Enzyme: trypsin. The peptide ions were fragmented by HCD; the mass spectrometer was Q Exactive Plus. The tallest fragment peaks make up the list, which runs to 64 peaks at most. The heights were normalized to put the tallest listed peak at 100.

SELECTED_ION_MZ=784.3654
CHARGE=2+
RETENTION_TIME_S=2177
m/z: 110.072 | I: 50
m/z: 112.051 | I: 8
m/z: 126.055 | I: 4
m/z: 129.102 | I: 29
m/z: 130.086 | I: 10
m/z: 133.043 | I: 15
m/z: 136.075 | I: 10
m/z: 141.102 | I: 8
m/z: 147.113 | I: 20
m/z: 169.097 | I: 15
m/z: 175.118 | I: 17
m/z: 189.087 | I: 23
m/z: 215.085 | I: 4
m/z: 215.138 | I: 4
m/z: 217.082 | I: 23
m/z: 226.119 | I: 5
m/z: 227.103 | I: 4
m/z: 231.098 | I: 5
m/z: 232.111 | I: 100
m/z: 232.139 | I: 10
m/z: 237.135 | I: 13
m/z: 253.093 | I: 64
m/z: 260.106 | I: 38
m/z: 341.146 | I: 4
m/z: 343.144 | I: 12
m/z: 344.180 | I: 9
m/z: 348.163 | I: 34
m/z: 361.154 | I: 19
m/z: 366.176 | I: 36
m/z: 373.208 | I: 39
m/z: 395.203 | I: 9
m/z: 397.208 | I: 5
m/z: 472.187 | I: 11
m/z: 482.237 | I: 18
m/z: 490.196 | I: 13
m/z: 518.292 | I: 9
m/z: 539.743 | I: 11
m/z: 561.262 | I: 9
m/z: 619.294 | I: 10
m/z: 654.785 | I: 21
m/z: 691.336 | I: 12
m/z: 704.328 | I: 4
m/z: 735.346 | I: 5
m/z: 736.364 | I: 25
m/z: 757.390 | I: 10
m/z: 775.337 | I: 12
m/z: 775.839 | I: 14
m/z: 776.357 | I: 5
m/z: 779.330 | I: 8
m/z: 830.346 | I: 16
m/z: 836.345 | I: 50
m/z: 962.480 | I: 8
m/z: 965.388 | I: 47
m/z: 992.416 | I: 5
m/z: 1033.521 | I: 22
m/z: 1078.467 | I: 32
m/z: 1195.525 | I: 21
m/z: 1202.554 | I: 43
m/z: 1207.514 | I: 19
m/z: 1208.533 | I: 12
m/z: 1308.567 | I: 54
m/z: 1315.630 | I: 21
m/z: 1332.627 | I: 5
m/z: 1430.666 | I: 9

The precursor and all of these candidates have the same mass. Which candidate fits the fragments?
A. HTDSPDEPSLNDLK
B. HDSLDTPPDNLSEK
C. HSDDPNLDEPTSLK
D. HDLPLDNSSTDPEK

The peptide is HDLPLDNSSTDPEK (D). b and y ions that find a matching peak: 2 for A, 4 for B, 4 for C and 10 for D.

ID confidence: 99%
Peak annotations:
immonium H 110.072
y1-H2O 129.102
y1-NH3 130.086
y1 147.113
b2 253.093
b3-H2O 348.163
b3 366.176
y3 373.208
b6 691.336
y9 992.416
b11 1195.525
y11 1202.554
y12 1315.630
y13 1430.666